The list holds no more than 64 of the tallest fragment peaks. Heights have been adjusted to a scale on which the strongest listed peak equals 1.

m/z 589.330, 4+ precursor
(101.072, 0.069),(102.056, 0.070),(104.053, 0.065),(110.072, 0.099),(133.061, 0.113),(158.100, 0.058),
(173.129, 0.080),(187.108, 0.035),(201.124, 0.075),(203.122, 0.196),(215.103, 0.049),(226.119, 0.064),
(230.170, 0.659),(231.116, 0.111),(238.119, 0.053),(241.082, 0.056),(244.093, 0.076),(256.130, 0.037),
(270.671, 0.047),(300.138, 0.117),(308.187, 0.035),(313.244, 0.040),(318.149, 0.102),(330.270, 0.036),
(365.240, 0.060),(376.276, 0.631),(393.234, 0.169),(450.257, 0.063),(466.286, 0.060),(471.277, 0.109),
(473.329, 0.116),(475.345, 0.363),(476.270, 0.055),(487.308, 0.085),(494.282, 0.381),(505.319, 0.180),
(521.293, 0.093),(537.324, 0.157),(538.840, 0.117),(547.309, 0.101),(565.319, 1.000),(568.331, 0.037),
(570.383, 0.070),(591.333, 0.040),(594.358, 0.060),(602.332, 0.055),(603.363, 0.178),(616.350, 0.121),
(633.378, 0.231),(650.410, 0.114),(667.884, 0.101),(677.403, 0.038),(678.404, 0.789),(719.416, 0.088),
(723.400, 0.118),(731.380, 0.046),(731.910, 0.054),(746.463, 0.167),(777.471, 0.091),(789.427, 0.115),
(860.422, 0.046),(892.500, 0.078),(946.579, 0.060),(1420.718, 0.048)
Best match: [TMT6plex]-YTALVDQEEK[TMT6plex]EDVK[TMT6plex]
Reliability: 0.90
PTMs: a TMT 6/10/11-plex tag on the N-terminus, a TMT 6/10/11-plex tag on K10 and a TMT 6/10/11-plex tag on K14
Theoretical neutral mass: 2353.2985 Da
Explained intensity: 70%
Cleavages seen: 12 of 13
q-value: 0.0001
Species: Mus musculus
Order taken from the database: E11-D12
Annotated peaks:
101.072,immonium Q
102.056,immonium E
187.108,int VD-CO
215.103,int VD
230.170,whole tag
244.093,int DQ
365.240,a1
376.276,y1
393.234,b1
466.286,a2
475.345,y2
476.270,b2-H2O
487.308,int EK[TMT6plex]
494.282,b2
537.324,a3
538.840,y5++
547.309,b3-H2O
565.319,b3
594.358,y6-H2O++
602.332,int K[TMT6plex]ED
603.363,y6++
616.350,int EEK[TMT6plex]
650.410,a4
667.884,y7++
678.404,b4
719.416,y4
723.400,y8-NH3++
731.380,int EK[TMT6plex]ED
731.910,y8++
777.471,b5
789.427,y9++
892.500,b6

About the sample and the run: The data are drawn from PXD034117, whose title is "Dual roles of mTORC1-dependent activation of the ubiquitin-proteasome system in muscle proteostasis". The sample originates from Mus musculus. Conditions of this sample: material: skeletal muscle. Protein cleavage by trypsin. Mass spectrometer used: Q Exactive HF.